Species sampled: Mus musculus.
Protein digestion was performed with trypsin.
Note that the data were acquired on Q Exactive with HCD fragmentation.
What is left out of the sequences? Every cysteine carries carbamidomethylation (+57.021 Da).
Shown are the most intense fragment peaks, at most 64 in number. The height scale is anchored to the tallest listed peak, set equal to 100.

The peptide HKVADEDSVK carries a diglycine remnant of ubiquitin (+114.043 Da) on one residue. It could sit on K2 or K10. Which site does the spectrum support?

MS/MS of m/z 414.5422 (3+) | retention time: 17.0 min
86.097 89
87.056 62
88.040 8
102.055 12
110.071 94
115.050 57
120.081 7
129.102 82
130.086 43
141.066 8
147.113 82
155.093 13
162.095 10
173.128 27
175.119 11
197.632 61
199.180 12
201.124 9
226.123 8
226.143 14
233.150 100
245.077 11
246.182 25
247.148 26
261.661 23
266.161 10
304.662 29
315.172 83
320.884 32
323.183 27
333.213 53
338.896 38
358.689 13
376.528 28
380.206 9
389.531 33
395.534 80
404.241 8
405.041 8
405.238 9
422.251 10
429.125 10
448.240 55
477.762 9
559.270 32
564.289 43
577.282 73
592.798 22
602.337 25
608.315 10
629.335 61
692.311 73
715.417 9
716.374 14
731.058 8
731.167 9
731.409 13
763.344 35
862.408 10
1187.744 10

The evidence from y1 at 147.113, y5 at 577.282 and y6 at 692.311 fits K2 and not K10. Modified at K2: HK(gg)VADEDSVK.

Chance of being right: 0.99
Fragment annotation: immonium D 88.040; immonium E 102.055; immonium H 110.071; y1-H2O 129.102; y1-NH3 130.086; y1 147.113; y2 246.182; y3 333.213; b2 380.206; y4 448.240; y5-H2O 559.270; y5 577.282; y6 692.311; y7 763.344; y8 862.408